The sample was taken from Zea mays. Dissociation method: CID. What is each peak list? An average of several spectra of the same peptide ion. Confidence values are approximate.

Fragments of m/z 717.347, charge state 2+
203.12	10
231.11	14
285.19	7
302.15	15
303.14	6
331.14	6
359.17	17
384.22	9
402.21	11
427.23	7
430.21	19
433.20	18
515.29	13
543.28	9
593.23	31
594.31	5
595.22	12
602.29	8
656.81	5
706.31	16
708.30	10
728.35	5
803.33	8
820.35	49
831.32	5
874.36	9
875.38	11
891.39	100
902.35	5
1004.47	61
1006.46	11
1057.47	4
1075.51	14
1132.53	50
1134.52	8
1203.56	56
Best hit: MVAGAIANLC[+57.0215]GNDK
Chance of being right: 99%
Next best: none
Modifications: carbamidomethylation on C10; Elemental formula: C58H100N18O20S2; Monoisotopic mass: 1432.6803 Da; Stretches of unproven order: M1-V2, G11-K14
Ion assignments: 433.20 [y4], 593.23 [y5], 706.31 [y6], 820.35 [y7], 891.39 [y8], 1004.47 [y9], 1075.51 [y10], 1132.53 [y11], 1203.56 [y12], 602.29 [y12 2+], 231.11 [b2], 302.15 [b3], 359.17 [b4], 430.21 [b5], 543.28 [b6], 728.35 [b8], 803.33 [y7-NH3], 874.36 [y8-NH3], 203.12 [a2], 402.21 [a5], 515.29 [a6], 331.14 [LC[+57.0215]G internal]